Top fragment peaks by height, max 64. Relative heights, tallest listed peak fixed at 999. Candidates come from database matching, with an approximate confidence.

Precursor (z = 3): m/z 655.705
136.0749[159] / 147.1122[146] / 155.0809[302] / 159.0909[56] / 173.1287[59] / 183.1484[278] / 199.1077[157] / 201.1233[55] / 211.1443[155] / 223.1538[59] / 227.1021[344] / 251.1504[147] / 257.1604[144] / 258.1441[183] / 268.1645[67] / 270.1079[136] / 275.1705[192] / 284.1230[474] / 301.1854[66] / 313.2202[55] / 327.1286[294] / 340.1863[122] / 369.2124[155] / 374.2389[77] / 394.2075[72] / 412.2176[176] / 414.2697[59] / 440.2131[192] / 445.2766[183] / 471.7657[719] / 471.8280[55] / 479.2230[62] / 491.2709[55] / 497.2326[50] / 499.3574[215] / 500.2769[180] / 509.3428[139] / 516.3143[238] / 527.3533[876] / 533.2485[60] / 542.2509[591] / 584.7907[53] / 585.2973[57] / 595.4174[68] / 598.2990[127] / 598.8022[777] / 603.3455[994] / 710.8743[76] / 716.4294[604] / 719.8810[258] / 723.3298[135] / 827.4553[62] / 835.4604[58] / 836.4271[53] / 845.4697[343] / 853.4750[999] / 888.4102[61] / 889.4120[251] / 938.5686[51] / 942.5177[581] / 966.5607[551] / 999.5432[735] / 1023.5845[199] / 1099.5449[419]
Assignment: KATLIPGDGIGPEISAAVQK - 99%
Modified residues: none
Chemical formula: C87H149N23O28
Intensity explained: 76%
Bonds covered: 14 of 19
Measured neutral mass: 1964.093 Da
Residues whose order the peaks leave open: K1-T3, P6-G9
Fragment matches:
853.4750  b9
603.3455  y6
527.3533  b5
999.5432  y10
471.7657  y9^2
716.4294  y7
942.5177  y9
966.5607  b10
284.1230  GPE internal
227.1021  PE internal
845.4697  y8
155.0809  PG internal
327.1286  PGDG internal
183.1484  IP-28 internal
719.8810  y15^2
516.3143  y5
499.3574  a5
1023.5845  b11
440.2131  PGDGI internal
275.1705  y2
445.2766  y4
258.1441  y2-17
500.2769  y10^2
199.1077  PE-28 internal
211.1443  IP internal
147.1122  y1
257.1604  y2-18
509.3428  b5-18
270.1079  PGD internal
340.1863  PEI internal
374.2389  y3
710.8743  y15-18^2
268.1645  IPG internal
301.1854  b3
827.4553  y8-18
414.2697  b4
173.1287  IS-28 internal
835.4604  b9-18
491.2709  y10-18^2
201.1233  IS internal
938.5686  a10
497.2326  PGDGIG internal

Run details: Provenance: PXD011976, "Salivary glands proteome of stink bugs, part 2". The sample derives from Nezara viridula. Experimental condition: material: salivary glands; sex and stage: mature female; extract: soluble protein extract, trypsin digest. Enzyme: trypsin. The measurements were made on Q Exactive Plus.